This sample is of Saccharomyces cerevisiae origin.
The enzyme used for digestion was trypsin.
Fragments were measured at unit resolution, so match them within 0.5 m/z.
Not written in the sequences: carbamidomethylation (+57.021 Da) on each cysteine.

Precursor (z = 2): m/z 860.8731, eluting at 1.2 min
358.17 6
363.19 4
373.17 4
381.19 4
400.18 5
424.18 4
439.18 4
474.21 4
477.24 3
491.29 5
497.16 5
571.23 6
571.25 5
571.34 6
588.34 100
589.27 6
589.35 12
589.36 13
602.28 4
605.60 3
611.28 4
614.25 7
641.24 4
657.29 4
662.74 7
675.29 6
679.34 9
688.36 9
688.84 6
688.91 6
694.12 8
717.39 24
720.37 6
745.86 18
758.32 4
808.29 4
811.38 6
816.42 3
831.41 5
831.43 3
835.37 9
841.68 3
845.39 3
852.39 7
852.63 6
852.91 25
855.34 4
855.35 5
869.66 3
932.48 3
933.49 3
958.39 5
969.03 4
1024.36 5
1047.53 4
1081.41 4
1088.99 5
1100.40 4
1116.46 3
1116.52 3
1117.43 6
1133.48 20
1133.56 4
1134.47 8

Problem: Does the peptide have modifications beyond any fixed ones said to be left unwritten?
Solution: No, nothing to report.

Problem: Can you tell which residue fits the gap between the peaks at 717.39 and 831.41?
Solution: Difference 114.02, in line with asparagine (N) (residue mass 114.04).

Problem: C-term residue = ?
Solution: Arginine, symbol R.

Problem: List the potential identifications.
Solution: TEDQNSNTNEPTQSR
Confidence: 99%

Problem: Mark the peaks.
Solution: 588.34: y5, 717.39: y6, 1133.48: b10 or y10, 745.86: y13(2+), 688.36: y12(2+), 679.34: y12-H2O(2+), 675.29: b6, 571.23: b5-NH3, 589.27: y5 M+1, 491.29: y4, 831.41: y7, 657.29: b6-H2O, 373.17: y3-NH3, 932.48: y8

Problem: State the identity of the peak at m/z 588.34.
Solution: m/z 588.34 is labelled y5, which refers to the last 5 residues (PTQSR), charge 1+.

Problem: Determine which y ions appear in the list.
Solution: y4, y5, y6, y7, y8, y12 and y13.

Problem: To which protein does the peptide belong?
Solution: UBX domain-containing protein 3 (UBX3, Q12229), residues 34 to 48.